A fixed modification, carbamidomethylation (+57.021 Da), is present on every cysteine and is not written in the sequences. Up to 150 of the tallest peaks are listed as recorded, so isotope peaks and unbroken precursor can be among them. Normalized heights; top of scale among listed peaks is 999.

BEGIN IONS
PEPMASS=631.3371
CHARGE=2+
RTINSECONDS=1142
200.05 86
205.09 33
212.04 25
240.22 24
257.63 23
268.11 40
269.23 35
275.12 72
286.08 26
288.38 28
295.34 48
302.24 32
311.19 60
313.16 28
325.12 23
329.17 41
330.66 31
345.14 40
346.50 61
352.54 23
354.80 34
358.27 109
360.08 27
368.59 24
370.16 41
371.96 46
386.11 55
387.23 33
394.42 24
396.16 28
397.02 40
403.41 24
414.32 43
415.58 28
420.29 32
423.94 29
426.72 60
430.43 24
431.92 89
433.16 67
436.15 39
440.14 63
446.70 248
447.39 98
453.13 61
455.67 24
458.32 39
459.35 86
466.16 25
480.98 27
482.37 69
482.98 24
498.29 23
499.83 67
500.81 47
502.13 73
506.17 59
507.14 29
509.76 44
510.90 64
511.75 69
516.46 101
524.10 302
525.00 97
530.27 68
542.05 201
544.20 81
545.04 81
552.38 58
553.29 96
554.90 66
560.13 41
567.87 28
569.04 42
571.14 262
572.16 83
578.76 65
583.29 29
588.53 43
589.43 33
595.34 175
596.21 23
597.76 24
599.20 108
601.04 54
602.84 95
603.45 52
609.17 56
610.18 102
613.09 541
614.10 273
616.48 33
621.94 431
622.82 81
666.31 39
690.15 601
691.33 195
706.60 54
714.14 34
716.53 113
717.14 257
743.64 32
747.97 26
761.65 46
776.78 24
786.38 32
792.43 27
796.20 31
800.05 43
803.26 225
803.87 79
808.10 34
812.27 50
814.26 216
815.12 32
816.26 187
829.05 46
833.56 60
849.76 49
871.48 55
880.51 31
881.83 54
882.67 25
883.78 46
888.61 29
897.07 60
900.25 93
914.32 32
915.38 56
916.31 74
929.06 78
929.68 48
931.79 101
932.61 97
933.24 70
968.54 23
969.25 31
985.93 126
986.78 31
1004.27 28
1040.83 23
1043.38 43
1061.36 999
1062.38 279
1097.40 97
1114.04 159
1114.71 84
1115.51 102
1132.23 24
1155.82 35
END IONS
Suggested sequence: AKEELGWTAQK at M+1 (confidence 90%)
Modified residues: none | Elemental formula: C56H89N15O18 | Share of listed intensity explained: 32% | Residues whose order the peaks leave open: G6-W7, T8-A9, Q10-K11
Fragment assignments: 275.12 y2, 690.15 y6, 803.26 y7, 1061.36 y9, 595.34 y10++, 200.05 b2, 571.14 b5, 814.26 b7, 914.32 y8-H2O, 1043.38 y9-H2O, 440.14 b4-H2O, 610.18 b6-H2O, 1097.40 b10-NH3, 621.94 parent-H2O++, 572.16 b5 iso1, 691.33 y6 iso1, 815.12 b7 iso1, 1062.38 y9 iso1

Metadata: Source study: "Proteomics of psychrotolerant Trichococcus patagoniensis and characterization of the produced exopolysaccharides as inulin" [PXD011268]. The specimen is from Trichococcus patagoniensis. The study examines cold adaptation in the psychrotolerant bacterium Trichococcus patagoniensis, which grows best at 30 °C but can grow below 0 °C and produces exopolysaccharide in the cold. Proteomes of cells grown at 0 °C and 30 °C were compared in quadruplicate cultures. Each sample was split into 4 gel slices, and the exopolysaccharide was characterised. Experimental condition: strain: DSM 18806T; material: cells; treatment: growth at 0 °C; extract: French press lysate, in-gel tryptic digest; fraction: gel slice c. Enzyme used for proteolysis: trypsin. Instrument used: LTQ Orbitrap. Fragmentation used: CID. Low-resolution MS/MS; allow 0.5 m/z on fragment masses.